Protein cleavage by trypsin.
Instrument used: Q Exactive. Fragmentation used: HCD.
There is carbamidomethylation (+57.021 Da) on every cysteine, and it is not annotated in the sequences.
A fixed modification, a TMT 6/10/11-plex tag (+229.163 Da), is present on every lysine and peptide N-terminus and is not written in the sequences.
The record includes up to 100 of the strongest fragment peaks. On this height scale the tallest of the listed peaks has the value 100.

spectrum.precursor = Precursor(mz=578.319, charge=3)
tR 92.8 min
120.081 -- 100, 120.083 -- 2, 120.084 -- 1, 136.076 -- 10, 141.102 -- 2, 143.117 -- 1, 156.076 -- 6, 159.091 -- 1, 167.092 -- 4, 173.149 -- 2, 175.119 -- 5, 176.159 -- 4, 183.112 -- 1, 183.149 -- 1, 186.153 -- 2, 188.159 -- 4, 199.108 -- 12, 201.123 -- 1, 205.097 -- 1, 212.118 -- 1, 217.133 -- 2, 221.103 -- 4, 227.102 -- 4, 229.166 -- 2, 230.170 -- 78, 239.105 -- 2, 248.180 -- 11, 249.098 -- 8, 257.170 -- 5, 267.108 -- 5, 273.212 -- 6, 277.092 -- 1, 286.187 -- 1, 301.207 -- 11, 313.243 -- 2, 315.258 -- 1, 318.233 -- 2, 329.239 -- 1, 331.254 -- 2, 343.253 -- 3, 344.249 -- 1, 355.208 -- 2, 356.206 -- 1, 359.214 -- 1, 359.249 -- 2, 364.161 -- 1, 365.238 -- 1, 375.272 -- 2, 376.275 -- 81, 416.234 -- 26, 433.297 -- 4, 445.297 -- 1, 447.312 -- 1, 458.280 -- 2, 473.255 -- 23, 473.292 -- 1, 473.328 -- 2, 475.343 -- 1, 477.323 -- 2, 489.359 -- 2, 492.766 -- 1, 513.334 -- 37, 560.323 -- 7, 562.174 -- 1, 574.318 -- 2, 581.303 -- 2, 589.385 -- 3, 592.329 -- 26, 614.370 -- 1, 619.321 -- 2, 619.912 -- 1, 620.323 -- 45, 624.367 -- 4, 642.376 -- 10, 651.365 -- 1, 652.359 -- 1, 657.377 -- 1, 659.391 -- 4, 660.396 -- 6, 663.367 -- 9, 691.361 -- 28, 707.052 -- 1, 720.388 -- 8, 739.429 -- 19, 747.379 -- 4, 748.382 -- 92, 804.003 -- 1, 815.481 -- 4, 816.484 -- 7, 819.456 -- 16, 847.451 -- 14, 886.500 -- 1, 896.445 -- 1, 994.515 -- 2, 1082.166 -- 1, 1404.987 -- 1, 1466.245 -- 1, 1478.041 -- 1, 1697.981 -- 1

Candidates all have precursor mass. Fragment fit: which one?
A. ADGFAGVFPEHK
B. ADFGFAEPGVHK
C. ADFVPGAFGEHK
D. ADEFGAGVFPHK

A fits best.

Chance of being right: 99%
Labelled peaks: 120.08 = imm(F); 199.11 = internal-PE-CO; 205.10 = internal-GF; 227.10 = internal-PE; 230.17 = cleaved tag; 249.10 = internal-EH-H2O; 257.17 = y2²⁺; 267.11 = internal-EH; 273.21 = a1; 301.21 = b1; 359.25 = y1-NH3; 364.16 = internal-PEH; 376.28 = y1; 416.23 = b2; 473.26 = b3; 513.33 = y2; 592.33 = a4; 620.32 = b4; 624.37 = y3-H2O; 642.38 = y3; 663.37 = a5; 691.36 = b5; 720.39 = a6; 739.43 = y4; 748.38 = b6; 819.46 = a7; 847.45 = b7; 886.50 = y5; 994.52 = b8